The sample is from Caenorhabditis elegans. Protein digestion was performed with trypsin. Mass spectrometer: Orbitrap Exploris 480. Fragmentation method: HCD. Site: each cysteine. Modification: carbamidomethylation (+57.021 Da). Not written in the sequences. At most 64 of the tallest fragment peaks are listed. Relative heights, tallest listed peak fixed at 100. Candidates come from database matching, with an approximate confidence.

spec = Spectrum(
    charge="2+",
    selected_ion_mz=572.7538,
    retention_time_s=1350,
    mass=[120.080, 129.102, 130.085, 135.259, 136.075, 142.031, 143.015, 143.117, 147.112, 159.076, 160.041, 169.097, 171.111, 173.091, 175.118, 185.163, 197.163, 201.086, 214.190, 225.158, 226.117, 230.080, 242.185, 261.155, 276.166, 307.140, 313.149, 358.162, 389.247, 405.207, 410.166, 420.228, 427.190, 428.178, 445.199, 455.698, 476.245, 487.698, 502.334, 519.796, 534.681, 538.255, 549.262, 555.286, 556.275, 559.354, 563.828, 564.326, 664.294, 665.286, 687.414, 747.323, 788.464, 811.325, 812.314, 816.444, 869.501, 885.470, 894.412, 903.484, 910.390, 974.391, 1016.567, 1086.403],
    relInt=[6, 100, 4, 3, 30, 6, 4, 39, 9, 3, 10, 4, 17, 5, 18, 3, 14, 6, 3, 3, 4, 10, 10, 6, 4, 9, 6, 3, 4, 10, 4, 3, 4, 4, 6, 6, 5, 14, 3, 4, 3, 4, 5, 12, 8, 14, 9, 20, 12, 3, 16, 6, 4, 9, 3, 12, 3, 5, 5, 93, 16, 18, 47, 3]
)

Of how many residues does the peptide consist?
9 amino acid residues.

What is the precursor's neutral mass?
Using (m/z − 1.00728) × 2, the mass is 1143.493 Da.

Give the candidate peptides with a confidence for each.
AVYM(ox)DELCK
Assignment confidence: 99%
Other candidates: none

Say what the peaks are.
* 129.102 = y1-H2O
* 143.117 = a2
* 136.075 = imm. Y
* 974.391 = y7
* 171.111 = b2
* 910.390 = y7-CH4SO
* 487.698 = y7²⁺
* 664.294 = y5
* 811.325 = y6
* 307.140 = y2
* 147.112 = y1
* 455.698 = y7-CH4SO²⁺
* 747.323 = y6-CH4SO
* 549.262 = y4
* 130.085 = y1-NH3
* 420.228 = y3

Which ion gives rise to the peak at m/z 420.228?
The m/z 420.228 peak is y3, meaning the last 3 residues (LCK), charge 1+.

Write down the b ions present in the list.
b2.

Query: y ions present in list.
y1, y2, y3, y4, y5, y6 and y7.

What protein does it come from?
Pre-mRNA-processing factor 39 (prp-39, Q22961), residues 218 to 226.